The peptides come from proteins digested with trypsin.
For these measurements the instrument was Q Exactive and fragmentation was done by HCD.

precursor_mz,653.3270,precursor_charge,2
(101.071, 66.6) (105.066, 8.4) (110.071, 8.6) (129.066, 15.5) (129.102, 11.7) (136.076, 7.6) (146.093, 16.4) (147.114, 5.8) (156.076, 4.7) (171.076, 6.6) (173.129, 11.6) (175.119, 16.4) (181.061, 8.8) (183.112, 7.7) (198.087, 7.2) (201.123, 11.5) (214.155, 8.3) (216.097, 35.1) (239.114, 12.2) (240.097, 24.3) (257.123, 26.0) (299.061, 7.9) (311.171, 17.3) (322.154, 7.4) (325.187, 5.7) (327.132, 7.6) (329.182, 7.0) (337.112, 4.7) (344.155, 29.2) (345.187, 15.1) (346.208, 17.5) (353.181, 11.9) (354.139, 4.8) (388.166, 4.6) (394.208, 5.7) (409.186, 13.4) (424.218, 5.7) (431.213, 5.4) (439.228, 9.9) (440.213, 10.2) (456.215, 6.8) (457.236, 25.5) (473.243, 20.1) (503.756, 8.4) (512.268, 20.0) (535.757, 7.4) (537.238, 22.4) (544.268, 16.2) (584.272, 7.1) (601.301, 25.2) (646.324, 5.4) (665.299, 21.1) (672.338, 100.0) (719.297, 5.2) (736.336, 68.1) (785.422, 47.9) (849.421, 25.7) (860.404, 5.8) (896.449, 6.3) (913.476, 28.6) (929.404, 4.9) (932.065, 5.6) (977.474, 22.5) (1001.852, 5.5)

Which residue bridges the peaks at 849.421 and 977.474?
That is a gap of 128.053, so it matches glutamine (Q) (residue mass 128.059).

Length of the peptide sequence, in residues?
Number of residues: 11.

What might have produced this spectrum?
LSQQIAQQSM(+15.99)R
Probability: 90%
Also possible: -

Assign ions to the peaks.
y1 175.119 | y2 322.154 | y3 409.186 | y4 537.238 | y5 665.299 | y6 736.336 | y7 849.421 | y8 977.474 | b2 201.123 | b3 329.182 | b4 457.236 | y3-CH4SO 345.187 | y4-CH4SO 473.243 | y5-CH4SO 601.301 | y6-CH4SO 672.338 | y7-CH4SO 785.422 | y8-CH4SO 913.476 | y9-H2O(2+) 544.268 | b2-H2O 183.112 | b3-H2O 311.171 | b4-H2O 439.228 | b4-NH3 440.213 | a2 173.129 | int. SQQ 344.155 | imm(Q) 101.071

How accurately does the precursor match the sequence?
Referenced to the computed m/z of 653.3326, the error is -8.6 ppm.

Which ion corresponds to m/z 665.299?
m/z: 665.299 | Ion: y5 | Description: the last 5 residues (QQSMR), charge 1+

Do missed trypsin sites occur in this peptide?
No.

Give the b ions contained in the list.
b2, b3 and b4.